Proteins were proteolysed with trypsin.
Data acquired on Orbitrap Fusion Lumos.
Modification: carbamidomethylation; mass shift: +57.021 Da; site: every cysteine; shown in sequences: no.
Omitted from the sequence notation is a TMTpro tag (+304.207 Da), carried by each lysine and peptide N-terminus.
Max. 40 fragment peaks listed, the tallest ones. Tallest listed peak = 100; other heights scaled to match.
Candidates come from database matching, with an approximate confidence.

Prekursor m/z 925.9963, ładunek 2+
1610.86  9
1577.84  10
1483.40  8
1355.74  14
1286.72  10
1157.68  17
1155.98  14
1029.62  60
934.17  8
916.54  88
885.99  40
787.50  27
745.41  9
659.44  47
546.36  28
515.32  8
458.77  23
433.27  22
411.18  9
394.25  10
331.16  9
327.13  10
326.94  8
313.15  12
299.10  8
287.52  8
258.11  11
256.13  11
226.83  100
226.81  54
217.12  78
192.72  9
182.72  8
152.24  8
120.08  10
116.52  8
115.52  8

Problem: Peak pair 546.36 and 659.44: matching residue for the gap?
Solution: gap=113.08; residue=leucine or isoleucine (L/I); residue mass=113.08

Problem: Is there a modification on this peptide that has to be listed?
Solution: Negative.

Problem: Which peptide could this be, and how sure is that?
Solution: QLLQELQESFGGPT (high, 99%)

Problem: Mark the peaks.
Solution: 217.12: y2; 331.16: y4; 433.27: b1; 546.36: b2; 659.44: b3; 787.50: b4; 916.54: b5; 1029.62: b6; 1157.68: b7; 1286.72: b8; 1577.84: b11; 256.13: y3-18; 313.15: y4-18; 1355.74: b9-18; 258.11: internal-QE; 120.08: immonium F

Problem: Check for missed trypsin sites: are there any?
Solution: No, none.